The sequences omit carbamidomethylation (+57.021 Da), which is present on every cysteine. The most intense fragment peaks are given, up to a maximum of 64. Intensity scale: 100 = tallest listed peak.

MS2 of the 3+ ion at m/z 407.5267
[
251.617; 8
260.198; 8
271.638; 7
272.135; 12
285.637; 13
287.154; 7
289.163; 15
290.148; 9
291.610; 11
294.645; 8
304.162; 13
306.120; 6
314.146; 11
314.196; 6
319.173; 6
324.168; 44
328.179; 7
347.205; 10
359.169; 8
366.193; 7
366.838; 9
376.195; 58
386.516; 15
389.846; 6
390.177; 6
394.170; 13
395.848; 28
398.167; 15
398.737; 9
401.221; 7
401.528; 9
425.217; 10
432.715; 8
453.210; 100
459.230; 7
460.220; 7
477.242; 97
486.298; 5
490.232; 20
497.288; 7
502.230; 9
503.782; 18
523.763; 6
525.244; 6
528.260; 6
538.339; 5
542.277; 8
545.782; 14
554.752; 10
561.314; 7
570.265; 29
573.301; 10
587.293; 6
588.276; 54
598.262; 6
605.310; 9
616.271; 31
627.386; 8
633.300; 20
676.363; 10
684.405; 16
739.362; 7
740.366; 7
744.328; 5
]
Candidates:
1. SHVEYQTSNR (0.99)
Elemental formula: C50H77N17O19 | Mass error: +0.1 ppm | Explained intensity: 52% | Precursor neutral mass: 1219.558 Da | Peptide ends: one end was not made by the enzyme | Residues whose order the peaks leave open: S1-V3, N9-R10
Matched peaks: {"289.163": "y2", "376.195": "y3", "477.242": "y4", "324.168": "b3", "453.210": "b4", "616.271": "b5", "744.328": "b6", "272.135": "y2-NH3", "359.169": "y3-NH3", "459.230": "y4-H2O", "460.220": "y4-NH3", "587.293": "y5-H2O", "588.276": "y5-NH3", "294.645": "y5-NH3++", "490.232": "y8-NH3++", "598.262": "b5-H2O", "425.217": "a4", "401.528": "precursor-H2O+++"}

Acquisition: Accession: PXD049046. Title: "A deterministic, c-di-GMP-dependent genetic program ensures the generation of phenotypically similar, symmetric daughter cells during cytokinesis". The sample derives from Myxococcus xanthus. Conditions of this sample: material: cells; treatment: biotin 100 µM and cephalexin 35 µg/ml; time: 4 h; medium: 1% CTT liquid medium; extract: streptavidin enrichment of biotinylated proteins, on-bead tryptic digest. The digest was prepared with trypsin. Acquisition: HCD on Orbitrap Exploris 480.